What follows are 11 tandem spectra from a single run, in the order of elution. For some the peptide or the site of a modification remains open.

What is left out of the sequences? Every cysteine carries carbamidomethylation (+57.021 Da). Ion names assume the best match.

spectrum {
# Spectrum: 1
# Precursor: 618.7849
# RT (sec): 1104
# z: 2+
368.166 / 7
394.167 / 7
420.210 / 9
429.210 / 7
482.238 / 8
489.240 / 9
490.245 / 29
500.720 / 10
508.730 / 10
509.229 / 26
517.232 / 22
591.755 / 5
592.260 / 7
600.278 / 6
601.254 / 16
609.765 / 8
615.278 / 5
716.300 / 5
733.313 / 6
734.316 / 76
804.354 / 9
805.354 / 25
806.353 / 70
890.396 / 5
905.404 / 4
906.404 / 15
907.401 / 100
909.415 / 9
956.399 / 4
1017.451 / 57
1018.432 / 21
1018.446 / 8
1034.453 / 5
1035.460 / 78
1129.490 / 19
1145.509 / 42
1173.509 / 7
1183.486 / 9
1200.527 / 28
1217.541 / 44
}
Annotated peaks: -
Candidates, best first: none found

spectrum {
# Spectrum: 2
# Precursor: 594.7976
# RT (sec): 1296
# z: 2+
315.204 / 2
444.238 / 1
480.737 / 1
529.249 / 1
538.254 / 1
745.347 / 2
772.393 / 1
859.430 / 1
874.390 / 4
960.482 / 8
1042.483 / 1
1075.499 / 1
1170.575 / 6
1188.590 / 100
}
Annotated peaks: 315.204 is y3 | 444.238 is y4 | 772.393 is y7 | 859.430 is y8 | 960.482 is y9 | 480.737 is y9(2+) | 1075.499 is y10 | 538.254 is y10(2+) | 745.347 is b7 | 874.390 is b8 | 1042.483 is b10 | 529.249 is y10-H2O(2+) | 1188.590 is p
Candidates, best first:
#1 IDTSGRDEPAK 99%

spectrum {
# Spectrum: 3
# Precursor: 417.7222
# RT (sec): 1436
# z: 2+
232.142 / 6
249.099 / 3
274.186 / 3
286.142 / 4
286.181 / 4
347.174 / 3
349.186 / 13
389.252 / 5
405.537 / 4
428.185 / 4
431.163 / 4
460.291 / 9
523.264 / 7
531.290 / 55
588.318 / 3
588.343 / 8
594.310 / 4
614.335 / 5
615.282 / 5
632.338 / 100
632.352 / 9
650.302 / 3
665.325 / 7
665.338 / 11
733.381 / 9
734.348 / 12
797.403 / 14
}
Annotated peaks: 232.142 is y2 | 347.174 is y3 | 531.290 is y5 | 632.338 is y6 | 733.381 is y7 | 614.335 is y6-H2O | 286.142 is b3-H2O
Candidates, best first:
#1 TTTLADGR 90%

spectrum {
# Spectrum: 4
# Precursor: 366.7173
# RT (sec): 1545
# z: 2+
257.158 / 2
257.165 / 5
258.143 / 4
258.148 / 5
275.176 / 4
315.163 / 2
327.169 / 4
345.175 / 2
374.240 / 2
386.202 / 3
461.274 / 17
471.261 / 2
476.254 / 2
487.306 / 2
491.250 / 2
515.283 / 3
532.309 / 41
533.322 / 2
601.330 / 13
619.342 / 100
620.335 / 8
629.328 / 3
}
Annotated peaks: 374.240 is y3 | 461.274 is y4 | 532.309 is y5 | 619.342 is y6 | 258.143 is y2-NH3 | 515.283 is y5-NH3 | 601.330 is y6-H2O | 345.175 is internal SASV | 386.202 is internal ASVQ
Candidates, best first:
#1 LSASVQK 95%

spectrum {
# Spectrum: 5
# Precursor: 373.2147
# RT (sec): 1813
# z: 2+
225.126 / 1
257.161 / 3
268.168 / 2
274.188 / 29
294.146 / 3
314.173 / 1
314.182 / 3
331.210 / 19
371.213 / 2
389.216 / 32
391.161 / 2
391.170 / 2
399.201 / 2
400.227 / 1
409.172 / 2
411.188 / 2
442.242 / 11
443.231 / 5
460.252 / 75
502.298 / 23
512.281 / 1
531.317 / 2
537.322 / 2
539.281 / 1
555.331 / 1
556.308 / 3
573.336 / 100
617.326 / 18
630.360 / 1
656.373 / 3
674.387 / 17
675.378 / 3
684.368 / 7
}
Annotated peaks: 274.188 is y2 | 331.210 is y3 | 460.252 is y4 | 573.336 is y5 | 674.387 is y6 | 257.161 is y2-NH3 | 314.182 is y3-NH3 | 442.242 is y4-H2O | 555.331 is y5-H2O | 556.308 is y5-NH3 | 656.373 is y6-H2O | 268.168 is b3-H2O
Candidates, best first:
#1 ATLEGVR 95%

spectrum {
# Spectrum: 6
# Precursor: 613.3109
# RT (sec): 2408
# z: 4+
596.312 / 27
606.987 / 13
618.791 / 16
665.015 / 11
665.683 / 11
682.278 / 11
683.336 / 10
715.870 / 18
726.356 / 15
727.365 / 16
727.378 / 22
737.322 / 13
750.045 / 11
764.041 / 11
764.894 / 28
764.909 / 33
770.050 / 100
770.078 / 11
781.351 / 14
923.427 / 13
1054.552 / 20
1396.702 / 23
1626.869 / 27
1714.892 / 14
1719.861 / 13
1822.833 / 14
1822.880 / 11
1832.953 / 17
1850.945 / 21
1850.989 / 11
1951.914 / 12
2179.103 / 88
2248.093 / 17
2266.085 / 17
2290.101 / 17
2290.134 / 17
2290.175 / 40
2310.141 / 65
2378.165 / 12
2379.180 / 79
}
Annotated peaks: 1054.552 is y9 | 596.312 is y10(2+) | 715.870 is y13(2+) | 1626.869 is y15 | 1850.945 is y17 | 665.015 is y19(3+) | 2179.103 is y21 | 770.050 is y22(3+) | 2379.180 is y23 | 737.322 is b8 | 923.427 is b10 | 1832.953 is y17-H2O | 2290.134 is y22-H2O
Candidates, best first:
#1 AAEGEAAHSVPPAAHPARDEEPKL 90%

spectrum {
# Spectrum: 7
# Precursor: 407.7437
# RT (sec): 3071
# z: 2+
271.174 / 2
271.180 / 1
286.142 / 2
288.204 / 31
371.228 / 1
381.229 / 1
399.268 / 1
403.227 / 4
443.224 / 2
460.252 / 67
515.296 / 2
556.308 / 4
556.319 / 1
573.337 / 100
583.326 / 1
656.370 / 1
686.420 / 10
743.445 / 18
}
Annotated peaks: 288.204 is y2 | 403.227 is y3 | 460.252 is y4 | 573.337 is y5 | 271.174 is y2-NH3 | 443.224 is y4-NH3 | 556.308 is y5-NH3 | 286.142 is internal LGD
Candidates, best first:
#1 LQLGDIR 80%

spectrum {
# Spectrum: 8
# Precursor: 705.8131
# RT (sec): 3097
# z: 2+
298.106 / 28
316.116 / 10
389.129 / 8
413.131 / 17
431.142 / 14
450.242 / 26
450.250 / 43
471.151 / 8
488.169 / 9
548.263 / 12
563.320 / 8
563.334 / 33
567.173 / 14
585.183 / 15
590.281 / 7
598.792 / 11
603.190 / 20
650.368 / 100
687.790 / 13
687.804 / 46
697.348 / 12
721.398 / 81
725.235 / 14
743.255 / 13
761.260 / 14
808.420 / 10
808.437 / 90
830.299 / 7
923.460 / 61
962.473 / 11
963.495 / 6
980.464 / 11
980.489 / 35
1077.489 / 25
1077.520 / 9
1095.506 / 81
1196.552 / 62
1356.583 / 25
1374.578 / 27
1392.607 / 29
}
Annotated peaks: -
Candidates, best first: unidentified

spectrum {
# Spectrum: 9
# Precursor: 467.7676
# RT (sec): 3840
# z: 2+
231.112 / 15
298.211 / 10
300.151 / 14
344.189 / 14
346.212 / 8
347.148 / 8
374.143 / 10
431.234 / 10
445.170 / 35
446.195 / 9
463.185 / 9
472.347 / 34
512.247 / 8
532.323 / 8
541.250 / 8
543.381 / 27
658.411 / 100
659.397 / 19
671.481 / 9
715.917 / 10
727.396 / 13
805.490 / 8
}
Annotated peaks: 472.347 is y4 | 543.381 is y5 | 658.411 is y6 | 805.490 is y7 | 463.185 is b4 | 445.170 is b4-H2O | 298.211 is internal ALL
Candidates, best first:
#1 EFDALLVK 90%

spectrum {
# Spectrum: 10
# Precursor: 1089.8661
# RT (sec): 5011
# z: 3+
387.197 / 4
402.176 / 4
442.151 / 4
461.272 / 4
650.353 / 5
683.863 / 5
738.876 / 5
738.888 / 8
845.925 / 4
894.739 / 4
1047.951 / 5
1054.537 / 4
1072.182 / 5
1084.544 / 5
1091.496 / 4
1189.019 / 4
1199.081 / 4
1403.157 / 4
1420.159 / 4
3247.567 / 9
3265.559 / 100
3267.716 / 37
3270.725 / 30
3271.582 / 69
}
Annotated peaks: -
Candidates, best first: unassigned

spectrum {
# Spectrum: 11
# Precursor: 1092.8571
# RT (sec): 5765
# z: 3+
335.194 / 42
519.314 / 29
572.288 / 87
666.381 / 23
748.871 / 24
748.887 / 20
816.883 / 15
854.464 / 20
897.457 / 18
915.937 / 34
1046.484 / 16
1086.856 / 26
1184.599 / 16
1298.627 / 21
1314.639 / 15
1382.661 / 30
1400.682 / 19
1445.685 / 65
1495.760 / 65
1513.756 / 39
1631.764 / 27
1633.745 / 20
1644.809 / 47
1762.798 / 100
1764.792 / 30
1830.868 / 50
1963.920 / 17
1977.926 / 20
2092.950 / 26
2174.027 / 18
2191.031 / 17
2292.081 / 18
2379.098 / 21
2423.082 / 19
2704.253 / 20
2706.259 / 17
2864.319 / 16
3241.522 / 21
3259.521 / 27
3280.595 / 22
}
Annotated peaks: -
Candidates, best first: no confident match

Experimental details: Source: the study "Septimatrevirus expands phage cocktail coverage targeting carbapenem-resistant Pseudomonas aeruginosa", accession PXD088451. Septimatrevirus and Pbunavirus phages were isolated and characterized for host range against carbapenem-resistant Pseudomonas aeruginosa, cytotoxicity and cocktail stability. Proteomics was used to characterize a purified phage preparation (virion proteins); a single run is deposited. Proteolysis was carried out with trypsin. MS/MS acquired on timsTOF HT.